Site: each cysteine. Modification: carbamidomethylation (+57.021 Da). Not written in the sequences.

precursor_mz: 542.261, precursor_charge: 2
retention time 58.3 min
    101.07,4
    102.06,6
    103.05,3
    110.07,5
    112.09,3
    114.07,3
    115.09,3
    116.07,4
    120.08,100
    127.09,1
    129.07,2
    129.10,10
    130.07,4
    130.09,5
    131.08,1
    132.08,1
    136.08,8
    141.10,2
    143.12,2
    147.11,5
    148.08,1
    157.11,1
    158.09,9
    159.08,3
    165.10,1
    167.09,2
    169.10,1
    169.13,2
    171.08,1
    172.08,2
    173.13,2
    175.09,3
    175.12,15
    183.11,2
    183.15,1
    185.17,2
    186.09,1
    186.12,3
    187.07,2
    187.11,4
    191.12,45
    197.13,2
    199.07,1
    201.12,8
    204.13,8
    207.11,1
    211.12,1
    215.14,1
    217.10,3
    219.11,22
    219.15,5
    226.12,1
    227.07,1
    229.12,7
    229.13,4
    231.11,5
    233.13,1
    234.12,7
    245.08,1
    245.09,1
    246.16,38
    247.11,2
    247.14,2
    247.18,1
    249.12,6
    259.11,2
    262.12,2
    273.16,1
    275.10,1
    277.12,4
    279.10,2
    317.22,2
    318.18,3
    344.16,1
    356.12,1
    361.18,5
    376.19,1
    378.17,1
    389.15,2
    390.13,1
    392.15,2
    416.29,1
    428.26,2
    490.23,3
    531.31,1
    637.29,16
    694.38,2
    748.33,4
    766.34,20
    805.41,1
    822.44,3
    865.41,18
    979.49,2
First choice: AFVEFEDAR (confidence 99%)
Calculated monoisotopic mass: 1082.5033 Da; Matched intensity: 70%; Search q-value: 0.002; Specificity: one end was not made by the enzyme
Fragment matches: Imm-E (102.06), Imm-R-NH3 (112.09), Imm-F (120.08), y1-H2O+ (157.11), y1-NH3+ (158.09), int. DA-CO (159.08), y1+ (175.12), int. DA (187.07), a2+ (191.12), int. VE-CO (201.12), b2+ (219.11), int. FV-CO (219.15), int. ED-H2O (227.07), int. VE (229.12), y2-NH3+ (229.13), int. ED (245.08), y2+ (246.16), int. FV (247.14), int. EF-CO (249.12), int. EF-H2O (259.11), int. EF (277.12), b3+ (318.18), y3-NH3+ (344.16), y3+ (361.18), int. FVE (376.19), int. FED (392.15), y4+ (490.23), y5+ (637.29), y6-H2O+ (748.33), y6+ (766.34), y7+ (865.41)

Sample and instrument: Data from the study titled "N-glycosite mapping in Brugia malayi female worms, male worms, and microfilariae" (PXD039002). Taxon: Brugia malayi. Sample conditions: material: microfilariae; time: microfilariae; treatment: PNGase F deglycosylation in 18O water; extract: total tryptic peptides (no enrichment). Digestion: trypsin. MS2 spectra: HCD, acquired on Q Exactive.